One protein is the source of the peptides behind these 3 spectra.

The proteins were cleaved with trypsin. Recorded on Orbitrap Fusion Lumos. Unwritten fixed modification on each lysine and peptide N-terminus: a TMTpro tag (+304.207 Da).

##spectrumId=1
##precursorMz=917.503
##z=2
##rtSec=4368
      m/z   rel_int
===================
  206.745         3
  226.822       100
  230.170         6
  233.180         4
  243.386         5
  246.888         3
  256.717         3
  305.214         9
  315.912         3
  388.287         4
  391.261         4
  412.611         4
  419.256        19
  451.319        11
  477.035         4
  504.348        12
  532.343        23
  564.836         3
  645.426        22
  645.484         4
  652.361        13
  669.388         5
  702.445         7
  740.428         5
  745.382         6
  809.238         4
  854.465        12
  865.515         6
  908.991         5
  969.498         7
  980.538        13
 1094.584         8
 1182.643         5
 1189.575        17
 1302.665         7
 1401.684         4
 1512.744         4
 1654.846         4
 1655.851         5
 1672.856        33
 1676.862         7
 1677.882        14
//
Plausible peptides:
1) NLLGYDNAW[+31.9898]K (90%)
Fragment assignments: 532.343 -> b2 | 645.426 -> b3 | 419.256 -> b1 | 1189.575 -> y7 | 980.538 -> b6 | 652.361 -> y2-NH3 | 854.465 -> y4 | 504.348 -> a2 | 451.319 -> y1 | 305.214 -> cleaved tag | 1094.584 -> b7 | 1302.665 -> y8 | 702.445 -> b4 | 969.498 -> y5 | 865.515 -> b5 | 669.388 -> y2 | 740.428 -> y3 | 908.991 -> parent-NH3^2+ | 391.261 -> a1

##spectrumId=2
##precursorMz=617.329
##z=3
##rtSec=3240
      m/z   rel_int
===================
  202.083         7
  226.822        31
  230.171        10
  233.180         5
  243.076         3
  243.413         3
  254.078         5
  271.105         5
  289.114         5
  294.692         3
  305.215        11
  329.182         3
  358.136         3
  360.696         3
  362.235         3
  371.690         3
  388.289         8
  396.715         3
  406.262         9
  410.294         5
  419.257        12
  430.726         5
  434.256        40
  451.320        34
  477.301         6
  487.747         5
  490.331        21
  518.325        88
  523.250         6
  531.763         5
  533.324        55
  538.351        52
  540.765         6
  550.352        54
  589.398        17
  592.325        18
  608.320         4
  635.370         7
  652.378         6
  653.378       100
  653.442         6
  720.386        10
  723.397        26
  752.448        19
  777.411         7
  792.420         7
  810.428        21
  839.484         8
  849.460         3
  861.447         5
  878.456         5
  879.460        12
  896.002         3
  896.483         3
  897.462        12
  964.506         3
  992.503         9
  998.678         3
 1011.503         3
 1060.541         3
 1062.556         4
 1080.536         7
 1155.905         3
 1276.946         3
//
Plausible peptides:
1) EVW[+3.9949]SSNSVDSK (90%)
Fragment assignments: 653.378 -> y3 | 533.324 -> b2 | 538.351 -> y2 | 434.256 -> b1 | 451.320 -> y1 | 723.397 -> b3 | 810.428 -> b4 | 752.448 -> y4 | 897.462 -> b5 | 305.215 -> cleaved tag | 406.262 -> a1 | 839.484 -> y5 | 635.370 -> y3-H2O | 202.083 -> internal SN | 792.420 -> b4-H2O | 271.105 -> internal SSN-H2O | 289.114 -> internal SSN | 1011.503 -> b6

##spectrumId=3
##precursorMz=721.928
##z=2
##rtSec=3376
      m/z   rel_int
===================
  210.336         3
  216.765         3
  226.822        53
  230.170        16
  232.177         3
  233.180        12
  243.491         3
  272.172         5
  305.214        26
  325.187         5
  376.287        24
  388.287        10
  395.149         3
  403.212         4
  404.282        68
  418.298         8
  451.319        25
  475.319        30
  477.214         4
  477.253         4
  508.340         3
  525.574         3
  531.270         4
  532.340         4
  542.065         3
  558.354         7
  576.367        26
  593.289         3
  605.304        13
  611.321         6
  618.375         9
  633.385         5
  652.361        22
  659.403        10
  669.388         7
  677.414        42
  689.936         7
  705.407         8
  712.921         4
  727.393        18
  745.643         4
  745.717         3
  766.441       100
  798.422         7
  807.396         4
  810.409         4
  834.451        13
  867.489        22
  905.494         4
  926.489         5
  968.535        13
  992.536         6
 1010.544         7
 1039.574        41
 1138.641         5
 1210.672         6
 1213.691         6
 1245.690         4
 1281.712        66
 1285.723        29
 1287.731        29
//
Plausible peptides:
1) VATTPW[+31.9898]K (90%)
Fragment assignments: 766.441 -> y3 | 404.282 -> b1 | 677.414 -> b4 | 1039.574 -> y6 | 475.319 -> b2 | 576.367 -> b3 | 305.214 -> cleaved tag | 451.319 -> y1 | 376.287 -> a1 | 867.489 -> y4 | 652.361 -> y2-NH3 | 968.535 -> y5 | 659.403 -> b4-H2O | 669.388 -> y2 | 558.354 -> b3-H2O | 992.536 -> b6 | 712.921 -> parent-H2O^2+

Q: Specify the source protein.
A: LysM domain-containing protein (Bd0063, Q6MRL4).

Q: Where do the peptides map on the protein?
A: VATTPWK (178-184), NLLGYDNAWK (278-287), EVWSSNSVDSK (288-298).

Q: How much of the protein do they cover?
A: That is 28 of 459 residues, so 6%.